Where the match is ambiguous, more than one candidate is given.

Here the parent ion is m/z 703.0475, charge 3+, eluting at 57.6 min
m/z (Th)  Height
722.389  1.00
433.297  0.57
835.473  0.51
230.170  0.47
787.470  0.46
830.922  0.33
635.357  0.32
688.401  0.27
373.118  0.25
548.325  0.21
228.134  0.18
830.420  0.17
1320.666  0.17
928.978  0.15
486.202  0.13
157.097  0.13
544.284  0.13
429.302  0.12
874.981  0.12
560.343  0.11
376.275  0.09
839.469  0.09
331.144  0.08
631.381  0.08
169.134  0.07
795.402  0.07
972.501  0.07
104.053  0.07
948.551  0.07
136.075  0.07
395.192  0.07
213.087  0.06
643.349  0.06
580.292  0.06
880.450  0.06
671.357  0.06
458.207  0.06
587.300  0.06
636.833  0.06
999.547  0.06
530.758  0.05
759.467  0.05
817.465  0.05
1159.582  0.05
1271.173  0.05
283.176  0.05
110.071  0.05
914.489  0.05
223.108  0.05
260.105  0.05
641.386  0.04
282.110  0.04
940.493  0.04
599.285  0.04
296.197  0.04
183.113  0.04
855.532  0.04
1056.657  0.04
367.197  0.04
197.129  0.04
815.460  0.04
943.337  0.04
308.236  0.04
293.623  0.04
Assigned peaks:
104.053  immonium M
157.097  b2
213.087  int(PD)
228.134  b3
230.170  whole tag
260.105  int(GAM)
331.144  int(GAMA)
373.118  int(PDC(+57.02))
376.275  y1
429.302  int(AK(+229.16))
433.297  y2
486.202  int(PDC(+57.02)I)
548.325  y3
560.343  int(MAK(+229.16))
580.292  b9 2+
599.285  int(PDC(+57.02)II)
631.381  int(AMAK(+229.16))
635.357  y4
636.833  b10 2+
641.386  int(AK(+229.16)PD)
722.389  y5
787.470  b6
817.465  y6-H2O
835.473  y6
839.469  y11 2+
874.981  y12 2+
948.551  y7
999.547  b8
1159.582  b9
1320.666  y10
Suggested sequence: VGAMAK(+229.16)PDC(+57.02)IISSDGK(+229.16) (99%)
Mods: a TMT 6/10/11-plex tag on K6, carbamidomethylation on C9 and a TMT 6/10/11-plex tag on K16
Calculated monoisotopic mass: 2106.1219 Da
Precursor mass error: -0.6 ppm
Share of listed intensity explained: 69%
Bond coverage: 13 of 15
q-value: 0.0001
Precursor neutral mass: 2106.121 Da
Residues the ladder does not order: V1-G2, P7-D8

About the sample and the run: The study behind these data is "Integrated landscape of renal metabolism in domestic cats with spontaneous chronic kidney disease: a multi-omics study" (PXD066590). The sample originates from Felis catus. Experimental condition: material: kidney medulla. Protein digestion was performed with trypsin. Spectra from Orbitrap Fusion Lumos.